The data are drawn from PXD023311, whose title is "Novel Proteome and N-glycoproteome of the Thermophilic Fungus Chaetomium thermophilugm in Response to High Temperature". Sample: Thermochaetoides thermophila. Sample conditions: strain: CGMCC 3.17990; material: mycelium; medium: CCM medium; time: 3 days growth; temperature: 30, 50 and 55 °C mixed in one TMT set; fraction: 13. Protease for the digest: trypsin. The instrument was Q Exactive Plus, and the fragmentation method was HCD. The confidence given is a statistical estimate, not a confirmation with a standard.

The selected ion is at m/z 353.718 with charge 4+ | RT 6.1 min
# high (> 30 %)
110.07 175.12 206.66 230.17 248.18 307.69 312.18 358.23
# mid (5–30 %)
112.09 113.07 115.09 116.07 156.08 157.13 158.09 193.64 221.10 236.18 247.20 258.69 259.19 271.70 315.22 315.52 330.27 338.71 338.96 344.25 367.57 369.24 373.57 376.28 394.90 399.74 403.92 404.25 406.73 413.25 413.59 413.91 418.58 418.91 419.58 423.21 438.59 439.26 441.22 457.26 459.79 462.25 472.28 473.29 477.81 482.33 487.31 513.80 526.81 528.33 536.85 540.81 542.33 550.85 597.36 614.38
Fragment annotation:
y1	175.12
y2	312.18
y3	441.22
y4 2+	399.74
y5 2+	457.26
y6 2+	513.80
b1 2+	193.64
b3	614.38
b3 2+	307.69
b5 2+	550.85
b5 3+	367.57
b6 3+	413.25
y1-NH3	158.09
y3-H2O	423.21
b2-NH3	482.33
b3-NH3	597.36
b4-NH3 2+	477.81
b5-NH3 2+	542.33
internal DK[TMT6plex]	473.29
internal K[TMT6plex]E	487.31
Imm-H	110.07
Imm-R-NH3	112.09
tag ion	230.17
Suggested sequence: [TMT6plex]-RIDK[TMT6plex]EHR, probability 99%
Modifications: a TMT 6/10/11-plex tag on the N-terminus and a TMT 6/10/11-plex tag on K4; Explained intensity: 56%; Bond coverage: 6 of 6; Protein's organism: Chaetomium thermophilum